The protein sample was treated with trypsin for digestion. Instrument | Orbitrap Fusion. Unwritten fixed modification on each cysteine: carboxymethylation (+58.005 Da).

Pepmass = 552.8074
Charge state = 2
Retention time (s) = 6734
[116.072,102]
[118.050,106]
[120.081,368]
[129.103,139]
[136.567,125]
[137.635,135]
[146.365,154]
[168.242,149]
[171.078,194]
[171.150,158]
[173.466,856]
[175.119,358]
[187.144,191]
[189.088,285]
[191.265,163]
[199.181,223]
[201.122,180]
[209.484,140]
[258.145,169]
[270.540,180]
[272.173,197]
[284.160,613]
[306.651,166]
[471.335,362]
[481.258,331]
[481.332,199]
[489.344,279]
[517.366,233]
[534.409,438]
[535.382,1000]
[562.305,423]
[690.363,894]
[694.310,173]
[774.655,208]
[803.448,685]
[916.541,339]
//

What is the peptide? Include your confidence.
{"STLIQCLIR": 0.99}

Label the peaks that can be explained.
- 690.363: y5
- 803.448: y6
- 284.160: b3-18
- 562.305: y4
- 175.119: y1
- 916.541: y7
- 189.088: b2
- 171.078: b2-18

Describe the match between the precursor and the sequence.
A theoretical m/z of 552.8077 puts the error at -0.6 ppm.

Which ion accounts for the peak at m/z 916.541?
The ion y7 accounts for m/z 916.541: the last 7 residues (LIQCLIR), charge 1+.

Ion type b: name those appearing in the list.
b2.